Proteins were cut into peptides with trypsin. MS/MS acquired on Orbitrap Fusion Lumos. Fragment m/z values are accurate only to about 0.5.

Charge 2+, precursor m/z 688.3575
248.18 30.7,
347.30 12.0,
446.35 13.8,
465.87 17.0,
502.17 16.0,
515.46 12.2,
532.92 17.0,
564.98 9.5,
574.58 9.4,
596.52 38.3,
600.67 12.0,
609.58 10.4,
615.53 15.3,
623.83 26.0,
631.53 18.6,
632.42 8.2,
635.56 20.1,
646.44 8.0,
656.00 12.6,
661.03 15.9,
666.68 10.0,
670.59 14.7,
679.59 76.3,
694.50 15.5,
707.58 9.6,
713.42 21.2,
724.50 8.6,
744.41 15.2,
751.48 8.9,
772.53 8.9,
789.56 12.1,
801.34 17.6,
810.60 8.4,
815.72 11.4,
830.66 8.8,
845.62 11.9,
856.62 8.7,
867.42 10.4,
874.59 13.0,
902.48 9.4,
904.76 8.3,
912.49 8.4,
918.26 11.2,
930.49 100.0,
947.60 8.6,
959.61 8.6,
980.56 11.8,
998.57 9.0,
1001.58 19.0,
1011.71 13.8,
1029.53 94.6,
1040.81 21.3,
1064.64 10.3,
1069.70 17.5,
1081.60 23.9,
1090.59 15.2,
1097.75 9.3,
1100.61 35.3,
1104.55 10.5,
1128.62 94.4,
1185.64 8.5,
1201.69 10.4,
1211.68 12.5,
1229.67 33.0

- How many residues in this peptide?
  A total of 12 residues.

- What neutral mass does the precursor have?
  The m/z less the proton mass (1.00728), all multiplied by 2, is 1374.700 Da.

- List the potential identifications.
  1) ERTDELGEVVTK	0.99

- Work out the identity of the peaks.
  * 248.18 = y2
* 347.30 = y3
* 446.35 = y4
* 632.42 = y6
* 874.59 = y8
* 1090.59 = y10
* 502.17 = b4
* 744.41 = b6
* 801.34 = b7
* 930.49 = b8
* 1029.53 = b9
* 1128.62 = b10
* 1229.67 = b11
* 912.49 = b8-H2O
* 1211.68 = b11-H2O
* 902.48 = a8
* 1001.58 = a9
* 1100.61 = a10
* 1201.69 = a11
* 679.59 = precursor-H2O(2+)

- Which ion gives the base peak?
  For m/z 930.49, the assignment is b8: the first 8 residues (ERTDELGE), charge 1+.

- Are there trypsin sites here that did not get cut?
  After R2; 1 in total.

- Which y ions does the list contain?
  y2, y3, y4, y6, y8 and y10.